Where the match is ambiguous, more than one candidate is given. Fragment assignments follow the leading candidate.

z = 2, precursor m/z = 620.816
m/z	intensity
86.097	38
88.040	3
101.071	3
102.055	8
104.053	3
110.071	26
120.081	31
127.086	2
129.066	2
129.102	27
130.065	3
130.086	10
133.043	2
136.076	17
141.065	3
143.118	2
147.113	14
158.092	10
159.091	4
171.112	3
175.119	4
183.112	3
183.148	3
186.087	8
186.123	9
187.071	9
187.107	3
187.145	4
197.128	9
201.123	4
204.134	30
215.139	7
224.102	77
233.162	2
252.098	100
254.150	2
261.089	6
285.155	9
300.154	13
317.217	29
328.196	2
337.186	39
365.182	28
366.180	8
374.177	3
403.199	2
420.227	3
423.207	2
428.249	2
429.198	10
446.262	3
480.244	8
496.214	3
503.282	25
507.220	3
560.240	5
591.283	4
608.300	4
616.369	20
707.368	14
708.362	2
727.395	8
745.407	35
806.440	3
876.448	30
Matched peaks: 147.11 [y1 +K]; 204.13 [y2 +G]; 317.22 [y3 +I]; 446.26 [y4 +E]; 503.28 [y5 +G]; 616.37 [y6 +L]; 745.41 [y7 +E]; 876.45 [y8 +M]; 252.10 [b3 +N(-17.03)GP]; 365.18 [b4 +L]; 129.10 [y1-H2O]; 130.09 [y1-NH3]; 186.12 [y2-H2O]; 187.11 [y2-NH3]; 428.25 [y4-H2O]; 727.40 [y7-H2O]; 224.10 [a3]; 337.19 [a4]; 143.12 [int(LG-CO)]; 171.11 [int(LG)]; 187.07 [int(GE)]; 261.09 [int(ME)]; 300.15 [int(ELG)]; 374.18 [int(LME)]; 429.20 [int(ELGE)]; 86.10 [Imm-L/I]; 102.06 [Imm-E]; 104.05 [Imm-M]
Ranked matches:
- N(-17.03)GPLMELGEIGK (70%)
- something else (30%)
Observed mass: 1239.617 Da

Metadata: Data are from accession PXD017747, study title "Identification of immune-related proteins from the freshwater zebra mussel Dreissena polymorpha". The origin of the sample is Dreissena polymorpha. The proteins underwent trypsin digestion. Instrument | Q Exactive HF.